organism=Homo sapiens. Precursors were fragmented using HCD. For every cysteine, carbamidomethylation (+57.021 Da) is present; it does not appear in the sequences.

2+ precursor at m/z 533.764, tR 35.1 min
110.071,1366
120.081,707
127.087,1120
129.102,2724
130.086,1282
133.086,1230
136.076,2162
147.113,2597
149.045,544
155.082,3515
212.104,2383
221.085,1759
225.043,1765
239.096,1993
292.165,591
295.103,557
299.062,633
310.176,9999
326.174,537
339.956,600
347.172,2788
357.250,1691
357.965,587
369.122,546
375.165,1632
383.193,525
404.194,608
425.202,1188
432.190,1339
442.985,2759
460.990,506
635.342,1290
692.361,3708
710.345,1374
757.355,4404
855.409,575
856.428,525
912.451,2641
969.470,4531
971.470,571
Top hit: PGGYGPIDYK
P(correct): 99%
Lower-ranked matches: none
Calculated monoisotopic mass: 1065.5131 Da; Explained intensity: 72%; Cleavages seen: 8 of 9; Organism: Homo sapiens; Precursor neutral mass: 1065.513 Da; Residues whose order the peaks leave open: P6-I7
Marked peaks: y1 = 147.113, y2 = 310.176, y3 = 425.202, y5 = 635.342, y6 = 692.361, y8 = 912.451, y9 = 969.470, b2 = 155.082, b3 = 212.104, b4 = 375.165, b5 = 432.190, b8 = 757.355, y1-H2O = 129.102, y1-NH3 = 130.086, y2-H2O = 292.165, a2 = 127.087, a4 = 347.172, a5 = 404.194, internal-PID = 326.174, internal-GPID = 383.193, Imm-Y = 136.076